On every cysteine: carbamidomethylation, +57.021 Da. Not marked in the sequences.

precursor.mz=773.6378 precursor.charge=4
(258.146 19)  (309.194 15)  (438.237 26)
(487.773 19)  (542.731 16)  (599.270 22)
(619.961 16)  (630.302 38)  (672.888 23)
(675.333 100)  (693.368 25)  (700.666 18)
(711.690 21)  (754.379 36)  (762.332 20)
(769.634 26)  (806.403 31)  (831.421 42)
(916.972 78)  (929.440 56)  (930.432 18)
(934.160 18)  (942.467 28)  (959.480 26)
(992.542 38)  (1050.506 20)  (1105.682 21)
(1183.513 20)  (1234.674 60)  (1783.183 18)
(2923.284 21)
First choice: RPLPDNVTVLEPKEEDYHQGVPSSEQK
Assignment confidence: 0.90
Alternative assignments: none
Monoisotopic mass: 3090.5258 Da | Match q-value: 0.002 | Protein: 40S ribosomal protein S3 (RvY_17548-1, A0A1D1W2T8) | Position in protein: 205-231 | Taxon: Ramazzottius varieornatus | Neutral mass: 3090.522 Da | Order not fixed by the main ion series: R1-N6, V7-V9, L10-E11, P12-D16, Y17-H18, G20-V21, P22-K27
Ion assignments:
- 675.333: y6
- 916.972: b16²⁺
- 1234.674: b11
- 929.440: y16²⁺
- 831.421: y8
- 992.542: b9
- 630.302: y11²⁺
- 754.379: b19³⁺
- 806.403: b21³⁺
- 942.467: y9-NH3
- 959.480: y9
- 438.237: b8-H2O²⁺
- 693.368: b6
- 599.270: int(PKEED)
- 711.690: b18³⁺
- 1050.506: y18²⁺
- 762.332: int(PKEEDY)
- 487.773: b9-H2O²⁺
- 258.146: y2-NH3
- 700.666: y18³⁺
- 619.961: y16³⁺

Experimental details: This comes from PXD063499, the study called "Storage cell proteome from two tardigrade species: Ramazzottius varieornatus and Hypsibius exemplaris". Species listed for the study: Ramazzottius varieornatus and Hypsibius exemplaris. Recorded for this sample: material: storage cells; treatment: starved 48 h. Peptides were generated by digestion with trypsin. Acquisition: HCD on Orbitrap Exploris 480.